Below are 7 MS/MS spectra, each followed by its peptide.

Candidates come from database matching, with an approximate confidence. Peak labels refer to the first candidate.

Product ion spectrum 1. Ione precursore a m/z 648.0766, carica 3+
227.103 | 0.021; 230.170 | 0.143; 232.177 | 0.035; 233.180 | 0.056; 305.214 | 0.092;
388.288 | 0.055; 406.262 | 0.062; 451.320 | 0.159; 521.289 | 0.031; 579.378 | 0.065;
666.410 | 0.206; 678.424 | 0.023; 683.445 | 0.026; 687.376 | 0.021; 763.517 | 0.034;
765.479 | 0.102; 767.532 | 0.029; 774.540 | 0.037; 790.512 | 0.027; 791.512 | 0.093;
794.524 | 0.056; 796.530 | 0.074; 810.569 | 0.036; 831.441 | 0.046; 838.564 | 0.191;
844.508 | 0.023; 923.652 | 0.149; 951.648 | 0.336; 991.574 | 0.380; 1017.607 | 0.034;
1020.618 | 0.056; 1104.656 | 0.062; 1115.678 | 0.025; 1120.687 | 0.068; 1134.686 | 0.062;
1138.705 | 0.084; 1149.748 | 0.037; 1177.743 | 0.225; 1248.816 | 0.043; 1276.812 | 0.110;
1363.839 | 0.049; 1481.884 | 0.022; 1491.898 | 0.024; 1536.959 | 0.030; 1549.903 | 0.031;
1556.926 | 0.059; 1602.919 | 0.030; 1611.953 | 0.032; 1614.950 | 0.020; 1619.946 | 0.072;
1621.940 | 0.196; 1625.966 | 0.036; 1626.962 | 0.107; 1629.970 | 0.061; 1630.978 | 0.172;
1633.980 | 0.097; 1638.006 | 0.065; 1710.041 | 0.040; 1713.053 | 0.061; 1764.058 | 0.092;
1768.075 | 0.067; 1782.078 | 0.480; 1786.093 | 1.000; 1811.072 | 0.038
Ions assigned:
mz,ion
451.320,y1 +K[TMTpro]
579.378,y2 +Q
666.410,y3 +S
765.479,y4 +V
991.574,y6 +PE
1104.656,y7 +L
1536.959,y8 +K[TMTpro]
406.262,b1 +[TMTpro]-T
838.564,b2 +K[TMTpro]
951.648,b3 +L
1177.743,b5 +PE
1276.812,b6 +V
1363.839,b7 +S
1491.898,b8 +Q
810.569,a2
923.652,a3
1149.748,a5
1248.816,a6
305.214,whole tag
Possible identities: {"[TMTpro]-TK[TMTpro]LPEVSQK[TMTpro]": "99%"}
Chemical formula: C69[13C]21H155N15[15N]6O24
Bonds covered: 7 of 8
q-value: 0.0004

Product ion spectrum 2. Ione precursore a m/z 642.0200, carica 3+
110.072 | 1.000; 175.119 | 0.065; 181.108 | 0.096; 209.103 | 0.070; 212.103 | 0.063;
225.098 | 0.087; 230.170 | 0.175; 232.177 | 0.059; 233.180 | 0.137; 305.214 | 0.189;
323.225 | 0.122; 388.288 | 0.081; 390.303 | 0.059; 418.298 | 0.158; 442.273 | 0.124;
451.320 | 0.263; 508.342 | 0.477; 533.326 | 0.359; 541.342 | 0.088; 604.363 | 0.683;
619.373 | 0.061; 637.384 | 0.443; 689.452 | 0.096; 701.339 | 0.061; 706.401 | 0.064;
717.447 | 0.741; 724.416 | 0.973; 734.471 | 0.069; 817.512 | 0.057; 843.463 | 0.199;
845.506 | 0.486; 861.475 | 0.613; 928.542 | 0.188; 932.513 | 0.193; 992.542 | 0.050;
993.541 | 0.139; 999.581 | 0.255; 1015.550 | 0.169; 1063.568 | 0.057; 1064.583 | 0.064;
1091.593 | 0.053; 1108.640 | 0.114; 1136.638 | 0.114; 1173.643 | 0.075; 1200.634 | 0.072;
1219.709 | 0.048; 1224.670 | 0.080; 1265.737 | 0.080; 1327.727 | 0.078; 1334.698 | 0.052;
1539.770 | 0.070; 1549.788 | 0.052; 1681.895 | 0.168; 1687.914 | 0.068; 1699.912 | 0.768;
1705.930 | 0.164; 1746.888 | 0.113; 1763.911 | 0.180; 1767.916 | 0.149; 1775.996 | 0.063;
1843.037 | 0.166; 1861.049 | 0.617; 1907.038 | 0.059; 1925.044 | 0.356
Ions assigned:
mz,ion
451.320,y1 +K[TMTpro]
508.342,y2 +G
637.384,y3 +E
724.416,y4 +S
861.475,y5 +H
932.513,y6 +A
418.298,b1 +[TMTpro]-L
533.326,b2 +D
604.363,b3 +A
717.447,b4 +L
845.506,b5 +Q
992.542,b6 +M[Oxidation]
1200.634,b8 +AH
619.373,y3-H2O
706.401,y4-H2O
843.463,y5-H2O
1015.550,y7-CH4SO
1327.727,y10-CH4SO
928.542,b6-CH4SO
999.581,b7-CH4SO
1136.638,b8-CH4SO
390.303,a1
689.452,a4
817.512,a5
181.108,internal AH-CO
209.103,internal AH
225.098,internal HS
110.072,H immonium
305.214,whole tag
Possible identities: {"[TMTpro]-LDALQM[Oxidation]AHSEGK[TMTpro]": "99%"}
Chemical formula: C70[13C]14H140N18[15N]4O26S
Bonds covered: 11 of 11
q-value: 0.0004

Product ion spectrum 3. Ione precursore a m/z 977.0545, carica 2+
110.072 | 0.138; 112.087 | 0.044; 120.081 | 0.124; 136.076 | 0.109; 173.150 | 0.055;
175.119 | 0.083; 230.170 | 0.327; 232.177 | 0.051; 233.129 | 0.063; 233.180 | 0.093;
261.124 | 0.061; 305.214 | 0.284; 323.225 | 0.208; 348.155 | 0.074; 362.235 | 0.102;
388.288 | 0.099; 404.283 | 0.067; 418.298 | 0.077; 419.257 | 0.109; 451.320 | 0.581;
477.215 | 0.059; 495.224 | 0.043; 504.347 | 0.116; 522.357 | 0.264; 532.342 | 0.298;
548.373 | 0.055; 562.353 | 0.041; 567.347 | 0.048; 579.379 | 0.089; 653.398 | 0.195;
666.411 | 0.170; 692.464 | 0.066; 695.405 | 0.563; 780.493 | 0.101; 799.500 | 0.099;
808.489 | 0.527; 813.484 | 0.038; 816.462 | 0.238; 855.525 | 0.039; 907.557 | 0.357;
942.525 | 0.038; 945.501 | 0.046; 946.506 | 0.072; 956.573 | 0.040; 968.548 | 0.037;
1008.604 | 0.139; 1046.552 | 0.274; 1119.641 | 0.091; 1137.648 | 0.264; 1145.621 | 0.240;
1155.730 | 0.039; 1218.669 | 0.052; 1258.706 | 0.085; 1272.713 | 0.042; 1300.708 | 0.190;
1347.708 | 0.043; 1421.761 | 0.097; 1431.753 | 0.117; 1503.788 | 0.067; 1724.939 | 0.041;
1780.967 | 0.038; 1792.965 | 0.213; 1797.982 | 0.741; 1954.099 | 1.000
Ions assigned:
mz,ion
451.320,y1 +K[TMTpro]
522.357,y2 +A
653.398,y3 +M
816.462,y4 +Y
945.501,y5 +E
1046.552,y6 +T
1145.621,y7 +V
1258.706,y8 +I
1421.761,y9 +Y
362.235,b1 +[TMTpro]-G
419.257,b2 +G
532.342,b3 +L
695.405,b4 +Y
808.489,b5 +I
907.557,b6 +V
1008.604,b7 +T
1137.648,b8 +E
1300.708,b9 +Y
1431.753,b10 +M
1119.641,b8-H2O
504.347,a3
780.493,a5
1272.713,a9
968.548,p-NH3++
136.076,Y immonium
305.214,whole tag
Possible identities: {"[TMTpro]-GGLYIVTEYMAK[TMTpro]": "99%"}
Chemical formula: C78[13C]14H147N15[15N]4O24S
Bonds covered: 11 of 11
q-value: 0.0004

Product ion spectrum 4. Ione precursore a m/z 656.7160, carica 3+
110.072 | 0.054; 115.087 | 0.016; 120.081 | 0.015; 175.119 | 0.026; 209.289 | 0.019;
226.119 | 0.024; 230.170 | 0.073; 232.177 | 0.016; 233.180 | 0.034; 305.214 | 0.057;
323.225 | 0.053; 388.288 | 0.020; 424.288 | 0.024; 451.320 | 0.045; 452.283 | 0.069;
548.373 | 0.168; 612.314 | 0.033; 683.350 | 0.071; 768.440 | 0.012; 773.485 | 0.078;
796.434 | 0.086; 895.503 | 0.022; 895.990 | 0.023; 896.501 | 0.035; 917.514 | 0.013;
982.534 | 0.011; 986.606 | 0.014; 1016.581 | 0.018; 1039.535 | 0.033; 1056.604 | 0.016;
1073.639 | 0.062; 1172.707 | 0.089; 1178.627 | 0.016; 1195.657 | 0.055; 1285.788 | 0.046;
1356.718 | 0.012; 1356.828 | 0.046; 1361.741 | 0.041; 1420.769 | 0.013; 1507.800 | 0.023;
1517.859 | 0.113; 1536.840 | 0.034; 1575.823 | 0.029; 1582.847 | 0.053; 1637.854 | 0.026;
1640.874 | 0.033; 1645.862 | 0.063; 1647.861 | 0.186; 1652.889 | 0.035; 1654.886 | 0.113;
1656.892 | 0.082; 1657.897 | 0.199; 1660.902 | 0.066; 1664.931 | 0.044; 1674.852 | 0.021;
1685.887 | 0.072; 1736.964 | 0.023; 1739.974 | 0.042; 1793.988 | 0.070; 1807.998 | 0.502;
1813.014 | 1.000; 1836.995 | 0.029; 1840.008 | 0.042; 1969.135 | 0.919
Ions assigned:
mz,ion
451.320,y1 +K[TMTpro]
548.373,y2 +P
773.485,y4 +PQ
986.606,y6 +GR
1073.639,y7 +S
1172.707,y8 +V
1285.788,y9 +I
1356.828,y10 +A
452.283,b1 +[TMTpro]-F
612.314,b2 +C[Carbamidomethyl]
683.350,b3 +A
796.434,b4 +I
895.503,b5 +V
982.534,b6 +S
1195.657,b8 +GR
1420.769,b10 +PQ
1056.604,y7-NH3
1178.627,b8-NH3
424.288,a1
768.440,a4
120.081,F immonium
305.214,whole tag
Possible identities: {"[TMTpro]-FC[Carbamidomethyl]AIVSGRPQPK[TMTpro]": "99%"}
Chemical formula: C76[13C]14H148N20[15N]4O22S
Bonds covered: 9 of 11
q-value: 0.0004

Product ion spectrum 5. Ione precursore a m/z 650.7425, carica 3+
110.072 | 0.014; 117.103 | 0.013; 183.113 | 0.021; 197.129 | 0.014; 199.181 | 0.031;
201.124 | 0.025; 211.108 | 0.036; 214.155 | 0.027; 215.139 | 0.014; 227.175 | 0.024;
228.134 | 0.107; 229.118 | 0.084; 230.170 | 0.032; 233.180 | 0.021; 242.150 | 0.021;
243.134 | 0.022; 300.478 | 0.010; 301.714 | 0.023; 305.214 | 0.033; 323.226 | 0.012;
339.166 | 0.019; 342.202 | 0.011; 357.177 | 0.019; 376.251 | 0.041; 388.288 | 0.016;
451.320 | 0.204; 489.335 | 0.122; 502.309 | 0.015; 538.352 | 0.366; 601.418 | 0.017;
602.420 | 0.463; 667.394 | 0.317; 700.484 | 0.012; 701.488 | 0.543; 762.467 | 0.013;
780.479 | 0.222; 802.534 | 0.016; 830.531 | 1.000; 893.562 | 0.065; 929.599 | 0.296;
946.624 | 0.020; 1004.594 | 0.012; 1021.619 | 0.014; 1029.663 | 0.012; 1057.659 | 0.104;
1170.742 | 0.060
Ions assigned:
mz,ion
451.320,y1 +K[TMTpro]
538.352,y2 +S
667.394,y3 +E
780.479,y4 +L
893.562,y5 +L
1021.619,y6 +Q
376.251,b1 +[TMTpro]-A
489.335,b2 +L
602.420,b3 +L
701.488,b4 +V
830.531,b5 +E
929.599,b6 +V
1057.659,b7 +Q
1170.742,b8 +L
762.467,y4-H2O
1004.594,y6-NH3
502.309,y6-H2O++
802.534,a5
1029.663,a7
199.181,internal LL-CO
201.124,internal VE-CO
211.108,internal VE-H2O
214.155,internal QL-CO
215.139,internal LE-CO
227.175,internal LL
228.134,internal VQ
229.118,internal VE
242.150,internal QL
243.134,internal LE
339.166,internal EVQ-H2O
342.202,internal LVE
357.177,internal EVQ
305.214,whole tag
Possible identities: {"[TMTpro]-ALLVEVQLLESK[TMTpro]": "99%"}
Chemical formula: C77[13C]14H158N16[15N]4O25
Bonds covered: 11 of 11
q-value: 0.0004

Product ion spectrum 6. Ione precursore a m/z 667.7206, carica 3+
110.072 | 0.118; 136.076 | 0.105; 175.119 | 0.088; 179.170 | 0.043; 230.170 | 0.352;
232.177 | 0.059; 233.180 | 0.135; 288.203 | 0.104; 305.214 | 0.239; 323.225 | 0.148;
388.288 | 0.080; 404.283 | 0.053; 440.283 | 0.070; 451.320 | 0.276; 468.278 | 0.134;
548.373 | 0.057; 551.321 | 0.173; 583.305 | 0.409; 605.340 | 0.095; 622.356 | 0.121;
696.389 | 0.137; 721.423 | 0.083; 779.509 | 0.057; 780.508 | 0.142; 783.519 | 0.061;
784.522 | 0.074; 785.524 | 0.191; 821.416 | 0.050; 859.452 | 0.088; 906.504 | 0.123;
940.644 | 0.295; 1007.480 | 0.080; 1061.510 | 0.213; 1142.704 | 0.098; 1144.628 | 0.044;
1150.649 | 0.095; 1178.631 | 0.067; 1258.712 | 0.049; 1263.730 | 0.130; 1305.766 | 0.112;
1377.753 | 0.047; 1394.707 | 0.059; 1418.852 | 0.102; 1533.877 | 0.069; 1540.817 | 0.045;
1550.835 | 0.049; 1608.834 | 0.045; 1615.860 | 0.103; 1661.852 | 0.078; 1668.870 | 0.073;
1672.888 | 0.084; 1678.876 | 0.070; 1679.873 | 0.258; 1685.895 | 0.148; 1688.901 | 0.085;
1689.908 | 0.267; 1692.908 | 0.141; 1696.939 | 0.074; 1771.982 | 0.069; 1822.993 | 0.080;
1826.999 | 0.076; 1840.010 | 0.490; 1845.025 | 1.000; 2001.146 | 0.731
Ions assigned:
mz,ion
451.320,y1 +K[TMTpro]
940.644,y3 +GK[TMTpro]
1142.704,y5 +SD
1305.766,y6 +Y
1418.852,y7 +I
1533.877,y8 +D
468.278,b1 +[TMTpro]-Y
583.305,b2 +D
696.389,b3 +I
859.452,b4 +Y
1061.510,b6 +SD
1550.835,b8 +GK[TMTpro]
440.283,a1
2001.146,p
136.076,Y immonium
305.214,whole tag
Possible identities: {"[TMTpro]-YDIYSDGK[TMTpro]K[TMTpro]": "99%"}
Chemical formula: C73[13C]21H148N14[15N]6O26
Bonds covered: 6 of 8
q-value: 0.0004

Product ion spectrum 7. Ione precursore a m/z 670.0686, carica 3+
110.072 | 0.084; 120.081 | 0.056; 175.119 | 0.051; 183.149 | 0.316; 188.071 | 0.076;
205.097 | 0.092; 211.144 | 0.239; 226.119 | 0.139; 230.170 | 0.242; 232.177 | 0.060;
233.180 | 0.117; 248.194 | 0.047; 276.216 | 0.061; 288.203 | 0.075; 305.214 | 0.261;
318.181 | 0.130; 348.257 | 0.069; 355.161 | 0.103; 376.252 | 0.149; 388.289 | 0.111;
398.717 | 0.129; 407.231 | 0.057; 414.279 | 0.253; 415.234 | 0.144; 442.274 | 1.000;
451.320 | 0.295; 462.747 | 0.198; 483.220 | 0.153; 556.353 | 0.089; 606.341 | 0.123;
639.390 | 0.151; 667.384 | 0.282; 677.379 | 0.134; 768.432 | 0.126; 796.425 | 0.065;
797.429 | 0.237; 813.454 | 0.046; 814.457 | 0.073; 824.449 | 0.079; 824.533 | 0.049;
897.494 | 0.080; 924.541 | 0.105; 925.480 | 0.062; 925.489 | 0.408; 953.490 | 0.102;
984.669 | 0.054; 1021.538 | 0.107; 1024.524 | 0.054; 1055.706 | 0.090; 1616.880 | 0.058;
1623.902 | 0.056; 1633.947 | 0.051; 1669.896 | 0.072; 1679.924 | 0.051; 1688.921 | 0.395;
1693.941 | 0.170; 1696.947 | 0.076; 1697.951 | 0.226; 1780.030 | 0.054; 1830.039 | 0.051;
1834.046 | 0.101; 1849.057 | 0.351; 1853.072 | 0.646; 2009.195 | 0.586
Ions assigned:
mz,ion
451.320,y1 +K[TMTpro]
984.669,y3 +TK[TMTpro]
1055.706,y4 +A
376.252,b1 +[TMTpro]-A
606.341,b3 +TE
677.379,b4 +A
824.449,b5 +F
953.490,b6 +E
1024.524,b7 +A
348.257,a1
925.489,a6
120.081,F immonium
305.214,whole tag
Possible identities: {"[TMTpro]-ATEAFEATK[TMTpro]K[TMTpro]": "90%"}
Chemical formula: C72[13C]21H153N15[15N]6O26
Bonds covered: 7 of 9
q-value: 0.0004

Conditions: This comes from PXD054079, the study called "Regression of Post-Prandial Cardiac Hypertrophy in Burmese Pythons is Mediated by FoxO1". The specimen is from Python bivittatus. Digestion enzyme: trypsin. Instrument: Q Exactive HF-X. Multiply charged fragments may be listed at their singly charged m/z, since the data were charge-deconvoluted.